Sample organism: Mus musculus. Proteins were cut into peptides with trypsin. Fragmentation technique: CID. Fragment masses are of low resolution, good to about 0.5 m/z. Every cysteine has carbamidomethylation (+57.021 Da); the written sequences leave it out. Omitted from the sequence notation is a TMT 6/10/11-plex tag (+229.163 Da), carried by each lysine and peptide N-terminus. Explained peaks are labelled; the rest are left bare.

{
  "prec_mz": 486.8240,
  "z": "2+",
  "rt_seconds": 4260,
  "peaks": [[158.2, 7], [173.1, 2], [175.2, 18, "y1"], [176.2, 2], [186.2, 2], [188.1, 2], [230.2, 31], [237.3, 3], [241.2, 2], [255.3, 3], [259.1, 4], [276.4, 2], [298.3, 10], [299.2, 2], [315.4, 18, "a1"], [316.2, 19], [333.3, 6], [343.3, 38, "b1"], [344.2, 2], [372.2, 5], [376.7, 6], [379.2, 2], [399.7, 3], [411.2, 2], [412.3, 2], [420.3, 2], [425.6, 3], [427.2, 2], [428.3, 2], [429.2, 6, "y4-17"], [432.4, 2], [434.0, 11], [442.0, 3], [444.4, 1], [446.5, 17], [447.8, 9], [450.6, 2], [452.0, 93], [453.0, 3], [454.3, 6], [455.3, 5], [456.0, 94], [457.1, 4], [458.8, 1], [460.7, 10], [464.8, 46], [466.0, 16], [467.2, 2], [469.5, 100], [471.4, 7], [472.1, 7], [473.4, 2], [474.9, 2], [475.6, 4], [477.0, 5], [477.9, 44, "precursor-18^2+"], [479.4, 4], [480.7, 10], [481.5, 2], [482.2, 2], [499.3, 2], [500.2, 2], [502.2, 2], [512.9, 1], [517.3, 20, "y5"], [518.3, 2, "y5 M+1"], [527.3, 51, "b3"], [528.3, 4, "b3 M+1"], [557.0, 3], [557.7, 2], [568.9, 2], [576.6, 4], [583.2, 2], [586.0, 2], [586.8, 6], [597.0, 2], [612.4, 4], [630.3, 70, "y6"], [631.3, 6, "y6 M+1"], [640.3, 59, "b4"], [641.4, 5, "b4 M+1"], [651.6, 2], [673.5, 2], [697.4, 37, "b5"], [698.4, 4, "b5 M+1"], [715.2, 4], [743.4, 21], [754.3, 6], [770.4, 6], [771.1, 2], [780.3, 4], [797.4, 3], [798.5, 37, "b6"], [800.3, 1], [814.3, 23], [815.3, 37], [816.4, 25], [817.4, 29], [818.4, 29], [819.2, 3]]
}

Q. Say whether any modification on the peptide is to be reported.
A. No, there is none to report.

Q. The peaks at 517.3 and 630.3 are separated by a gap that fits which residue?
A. Taking the difference yields 113.0, in agreement with leucine or isoleucine (L/I), residue mass 113.1.

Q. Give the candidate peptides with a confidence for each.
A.
  ILAIGTR 98%

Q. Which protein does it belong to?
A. Syntaxin-binding protein 5-like (Stxbp5l, Q5DQR4), residues 83 to 89; the same sequence is also encoded elsewhere (other genes: 1).